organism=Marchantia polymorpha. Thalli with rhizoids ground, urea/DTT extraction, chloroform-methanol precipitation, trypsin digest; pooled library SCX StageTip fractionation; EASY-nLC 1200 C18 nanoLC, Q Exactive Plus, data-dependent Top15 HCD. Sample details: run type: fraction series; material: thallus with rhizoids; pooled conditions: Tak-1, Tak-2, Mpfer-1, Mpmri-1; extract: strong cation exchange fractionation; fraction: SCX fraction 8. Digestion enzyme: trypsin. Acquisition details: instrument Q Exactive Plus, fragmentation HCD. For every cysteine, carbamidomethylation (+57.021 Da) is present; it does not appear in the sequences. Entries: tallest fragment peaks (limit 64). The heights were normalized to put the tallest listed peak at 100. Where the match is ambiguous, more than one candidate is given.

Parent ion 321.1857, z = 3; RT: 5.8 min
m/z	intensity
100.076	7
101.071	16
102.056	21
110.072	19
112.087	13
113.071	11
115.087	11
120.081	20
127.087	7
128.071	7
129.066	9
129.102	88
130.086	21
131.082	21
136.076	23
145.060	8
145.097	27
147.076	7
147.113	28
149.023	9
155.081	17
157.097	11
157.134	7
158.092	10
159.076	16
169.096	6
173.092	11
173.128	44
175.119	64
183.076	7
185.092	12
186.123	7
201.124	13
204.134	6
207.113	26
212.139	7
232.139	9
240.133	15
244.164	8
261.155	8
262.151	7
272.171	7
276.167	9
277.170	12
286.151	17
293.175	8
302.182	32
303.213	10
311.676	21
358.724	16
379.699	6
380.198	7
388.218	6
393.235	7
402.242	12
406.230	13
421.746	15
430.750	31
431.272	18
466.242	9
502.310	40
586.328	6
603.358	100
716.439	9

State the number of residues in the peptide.
9 residues long.

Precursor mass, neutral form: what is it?
It is 960.535 Da, since (m/z − 1.00728) × 3 gives that value.

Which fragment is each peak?
101.071 immonium Q
112.087 immonium R-NH3
131.082 a2
158.092 y1-NH3
159.076 b2
175.119 y1
293.175 y5-H2O^2
302.182 y5^2
303.213 y2
358.724 y6^2
393.235 y7-H2O^2
402.242 y7^2
421.746 y8-H2O^2
430.750 y8^2
431.272 y3
502.310 y4
586.328 y5-NH3
603.358 y5
716.439 y6

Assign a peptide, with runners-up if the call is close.
- TGSLTAQKR | 99%

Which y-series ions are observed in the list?
y1, y2, y3, y4, y5, y6, y7 and y8.

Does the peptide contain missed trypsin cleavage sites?
Missed sites: 1, after K8.

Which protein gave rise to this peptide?
pectinesterase (AXG93_2587s1480, A0A176WSB1), residues 269 to 277.